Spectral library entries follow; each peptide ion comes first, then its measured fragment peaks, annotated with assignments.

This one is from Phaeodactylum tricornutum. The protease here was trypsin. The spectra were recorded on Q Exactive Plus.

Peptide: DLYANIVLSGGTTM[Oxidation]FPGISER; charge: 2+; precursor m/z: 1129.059
175.119=38.2 y(1)
186.087=13.5 int. AN
200.139=13.8 int. NI-CO
201.123=23.9 a(2)
228.134=20.7 int. NI
229.118=42.8 b(2)
299.171=18.6 int. ANI
349.149=28.6 int. YAN
391.194=51.0 y(3)
392.182=52.4 b(3)
462.237=17.8 int. LYAN
463.220=23.8 b(4)
532.237=17.0
560.232=25.1 b(5)-NH3
577.262=45.9 b(5)
645.327=22.8
658.352=100.0 y(6)
662.352=12.2 a(6)
673.320=31.0 b(6)-NH3
690.345=60.0 b(6)
744.385=11.9
772.389=22.1 b(7)-NH3
789.413=20.9 b(7)
805.417=36.7 y(7)
806.433=13.1
952.451=13.3 y(8)
989.510=18.7 y(9)-CH4SO
1053.504=18.1 y(9)
1147.568=22.3 y(11)-CH4SO
1186.594=24.1
1187.592=31.0 b(12)-NH3
1204.597=53.1 y(12)-CH4SO
1211.576=19.3 y(11)
1268.594=56.4 y(12)
1291.627=74.2 y(13)-CH4SO
1355.627=67.9 y(13)
1404.711=72.5 y(14)-CH4SO
1468.715=72.5 y(14)
1503.778=63.8 y(15)-CH4SO
1567.780=51.9 y(15)
Estimated confidence: 99%

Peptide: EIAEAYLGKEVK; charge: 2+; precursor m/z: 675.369
101.071=8.6
102.055=16.7 a(1)
110.071=13.3
120.081=9.9
129.065=9.9
129.102=44.2 y(1)-H2O
130.086=14.4 y(1)-NH3
136.075=25.4 imm. Y
141.102=6.8
143.118=13.6 int. LG-CO
147.112=32.5 y(1)
171.112=7.4 int. LG
173.091=10.1 int. AE-CO
175.119=16.3
186.123=10.9 int. GK
197.128=20.8
201.086=35.1 int. AE
215.138=100.0 a(2)
225.122=11.1 b(2)-H2O
243.133=28.9 b(2)
246.180=15.7 y(2)
272.122=16.2 int. AEA
296.160=14.6 b(3)-H2O
314.169=11.9 b(3)
330.675=7.3
357.212=7.0 y(3)-H2O
375.221=6.6 y(3)
425.204=9.9 b(4)-H2O
454.263=6.4 y(8)++
496.240=7.1 b(5)-H2O
554.306=13.5 y(10)++
560.337=25.7 y(5)
662.350=7.0
666.364=9.3 prec-H2O++
673.422=21.8 y(6)
836.481=22.9 y(7)
862.429=7.1
907.522=29.7 y(8)
1036.558=19.1 y(9)
1107.603=36.5 y(10)
Estimated confidence: 99%